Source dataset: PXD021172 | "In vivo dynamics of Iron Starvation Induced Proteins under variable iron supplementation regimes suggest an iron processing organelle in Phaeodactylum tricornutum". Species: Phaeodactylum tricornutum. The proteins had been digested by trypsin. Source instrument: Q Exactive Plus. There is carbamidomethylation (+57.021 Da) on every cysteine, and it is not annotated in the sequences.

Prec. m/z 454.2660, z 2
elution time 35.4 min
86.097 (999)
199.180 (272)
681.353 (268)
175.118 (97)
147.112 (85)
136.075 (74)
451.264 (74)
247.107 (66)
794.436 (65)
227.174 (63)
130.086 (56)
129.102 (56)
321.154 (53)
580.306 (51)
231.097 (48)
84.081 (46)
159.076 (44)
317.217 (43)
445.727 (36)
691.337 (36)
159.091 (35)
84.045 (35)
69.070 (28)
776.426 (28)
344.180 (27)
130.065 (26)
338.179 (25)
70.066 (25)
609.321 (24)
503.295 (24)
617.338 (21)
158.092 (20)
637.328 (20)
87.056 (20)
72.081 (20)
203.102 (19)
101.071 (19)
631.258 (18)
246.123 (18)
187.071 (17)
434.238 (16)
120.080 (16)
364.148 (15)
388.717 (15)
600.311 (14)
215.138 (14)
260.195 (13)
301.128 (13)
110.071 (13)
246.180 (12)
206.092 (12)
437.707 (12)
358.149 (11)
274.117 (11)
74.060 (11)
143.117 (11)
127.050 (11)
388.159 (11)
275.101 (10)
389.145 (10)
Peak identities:
m/z 175.118: y1
m/z 338.179: y2
m/z 451.264: y3
m/z 580.306: y4
m/z 681.353: y5
m/z 794.436: y6
m/z 227.174: b2
m/z 158.092: y1-NH3
m/z 321.154: y2-NH3
m/z 434.238: y3-NH3
m/z 776.426: y6-H2O
m/z 388.717: y6-H2O^2+
m/z 199.180: a2
m/z 203.102: int TE-CO
m/z 215.138: int LT
m/z 231.097: int TE
m/z 344.180: int LTE
m/z 74.060: imm(T)
m/z 84.045: imm(E-H2O)
m/z 86.097: imm(L/I)
m/z 136.075: imm(Y)
Candidate sequences:
1. ILTEIYR: high
PTMs: none
Formula: C42H70N10O12
Calculated monoisotopic mass: 906.5175 Da
Share of listed intensity explained: 70%
Bond coverage: 6 of 6
Source protein: Uncharacterized protein (PTTT1_LOCUS17325, A0A8J9X3R6)
Taxon: Phaeodactylum tricornutum
Residues the ladder does not order: none